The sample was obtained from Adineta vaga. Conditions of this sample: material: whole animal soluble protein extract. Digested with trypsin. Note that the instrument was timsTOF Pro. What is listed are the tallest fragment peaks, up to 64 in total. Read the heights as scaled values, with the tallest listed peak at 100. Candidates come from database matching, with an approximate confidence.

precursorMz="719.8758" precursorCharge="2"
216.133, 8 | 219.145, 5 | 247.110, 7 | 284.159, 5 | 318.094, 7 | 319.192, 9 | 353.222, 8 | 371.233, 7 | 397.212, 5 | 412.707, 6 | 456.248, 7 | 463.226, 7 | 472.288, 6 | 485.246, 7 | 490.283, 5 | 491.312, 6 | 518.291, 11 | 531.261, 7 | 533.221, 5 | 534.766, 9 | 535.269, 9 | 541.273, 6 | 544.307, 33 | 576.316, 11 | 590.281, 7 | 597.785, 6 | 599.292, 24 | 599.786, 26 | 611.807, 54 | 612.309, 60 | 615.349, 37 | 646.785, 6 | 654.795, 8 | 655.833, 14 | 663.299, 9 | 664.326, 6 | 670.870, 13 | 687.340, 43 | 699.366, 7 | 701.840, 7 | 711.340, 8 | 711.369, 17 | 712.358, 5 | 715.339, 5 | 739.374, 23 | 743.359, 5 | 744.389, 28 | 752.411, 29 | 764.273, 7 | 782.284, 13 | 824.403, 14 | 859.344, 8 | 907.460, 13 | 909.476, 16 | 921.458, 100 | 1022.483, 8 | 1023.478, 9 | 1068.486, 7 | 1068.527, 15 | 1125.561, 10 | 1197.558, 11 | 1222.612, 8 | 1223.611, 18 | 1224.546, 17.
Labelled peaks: 590.281 y5 | 687.340 y6 +P | 824.403 y7 +H | 412.707 y7^2+ | 921.458 y8 +P | 1068.527 y9 +F | 534.766 y9^2+ | 1197.558 y10 +E | 599.292 y10^2+ | 655.833 y11^2+ +I | 371.233 b3 +KIE | 518.291 b4 +F | 615.349 b5 +P | 752.411 b6 +H | 353.222 b3-H2O | 711.369 prec-NH3^2+ | 535.269 y9^2+ iso1
Top candidate: KIEFPHPNETAR
Reliability: almost certain
Chemical formula: C64H99N19O19; Theoretical neutral mass: 1437.7365 Da; Share of listed intensity explained: 39%; Bonds covered: 7 of 11; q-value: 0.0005; Measured neutral mass: 1437.737 Da